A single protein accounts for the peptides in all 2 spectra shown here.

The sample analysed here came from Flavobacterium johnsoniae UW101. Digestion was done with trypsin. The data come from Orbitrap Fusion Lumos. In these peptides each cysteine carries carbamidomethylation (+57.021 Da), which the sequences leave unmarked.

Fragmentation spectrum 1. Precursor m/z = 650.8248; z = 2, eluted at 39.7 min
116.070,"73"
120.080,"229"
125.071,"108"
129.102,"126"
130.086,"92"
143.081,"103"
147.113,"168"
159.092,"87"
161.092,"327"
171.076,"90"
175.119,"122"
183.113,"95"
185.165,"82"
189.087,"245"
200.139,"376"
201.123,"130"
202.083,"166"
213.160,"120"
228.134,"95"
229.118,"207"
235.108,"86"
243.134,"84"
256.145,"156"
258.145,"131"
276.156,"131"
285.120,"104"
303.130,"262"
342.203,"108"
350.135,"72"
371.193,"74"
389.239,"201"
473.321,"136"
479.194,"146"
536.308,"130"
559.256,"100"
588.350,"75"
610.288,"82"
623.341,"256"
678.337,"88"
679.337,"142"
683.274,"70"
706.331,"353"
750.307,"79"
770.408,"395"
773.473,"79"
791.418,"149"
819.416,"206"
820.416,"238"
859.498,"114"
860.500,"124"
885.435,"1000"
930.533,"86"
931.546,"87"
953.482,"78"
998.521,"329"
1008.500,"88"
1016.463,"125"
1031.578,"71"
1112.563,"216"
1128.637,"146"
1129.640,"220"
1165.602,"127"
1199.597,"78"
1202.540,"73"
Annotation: {"imm. F": 120.080, "y1-H2O": 129.102, "y1-NH3": 130.086, "y1": 147.113, "a2": 161.092, "b2-H2O": 171.076, "b2": 189.087, "NI-CO internal": 200.139, "ID-CO internal": 201.123, "SN internal": 202.083, "NI internal": 228.134, "ID internal": 229.118, "FS internal": 235.108, "LE internal": 243.134, "y2-H2O": 258.145, "y2": 276.156, "b3-H2O": 285.120, "b3": 303.130, "DFS internal": 350.135, "y3": 389.239, "y4": 536.308, "y5": 623.341, "y6": 770.408, "y7": 885.435, "y8": 998.521, "y9": 1112.563, "y10": 1199.597}
Assignment: TSNIDFSFLEK (almost certain)

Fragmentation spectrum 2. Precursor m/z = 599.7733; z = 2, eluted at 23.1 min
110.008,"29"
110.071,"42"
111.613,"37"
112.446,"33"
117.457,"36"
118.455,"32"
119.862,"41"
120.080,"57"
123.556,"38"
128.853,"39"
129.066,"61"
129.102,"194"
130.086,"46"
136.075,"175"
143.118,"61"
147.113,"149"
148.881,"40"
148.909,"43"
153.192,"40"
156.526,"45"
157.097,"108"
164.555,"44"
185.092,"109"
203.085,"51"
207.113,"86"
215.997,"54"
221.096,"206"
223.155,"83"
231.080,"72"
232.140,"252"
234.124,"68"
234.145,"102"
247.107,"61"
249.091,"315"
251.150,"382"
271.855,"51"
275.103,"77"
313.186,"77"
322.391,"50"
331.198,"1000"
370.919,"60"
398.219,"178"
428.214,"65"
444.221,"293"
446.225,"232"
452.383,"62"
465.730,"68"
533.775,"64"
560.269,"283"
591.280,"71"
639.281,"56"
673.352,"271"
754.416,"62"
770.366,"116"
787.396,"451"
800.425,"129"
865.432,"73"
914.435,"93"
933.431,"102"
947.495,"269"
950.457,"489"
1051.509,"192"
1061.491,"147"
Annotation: {"y1-H2O": 129.102, "y1-NH3": 130.086, "imm. Y": 136.075, "y1": 147.113, "b2-CH4SO": 185.092, "a2": 221.096, "b2-H2O": 231.080, "y2": 234.145, "b2": 249.091, "y3-H2O": 313.186, "y3": 331.198, "y4-H2O": 428.214, "y4": 446.225, "y5": 560.269, "b5": 639.281, "y6": 673.352, "y7-NH3": 770.366, "y7": 787.396, "y8-NH3": 933.431, "y8": 950.457, "y9": 1051.509}
Assignment: M(ox)TYNLNDPSK (almost certain)

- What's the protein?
  Candidate alpha-glucosidase Glycoside hydrolase family 97 (Fjoh_1400, A5FK37).

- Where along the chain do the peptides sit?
  MTYNLNDPSK (283-292), TSNIDFSFLEK (639-649).

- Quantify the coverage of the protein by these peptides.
  They account for 21 of the protein's 704 residues (3%).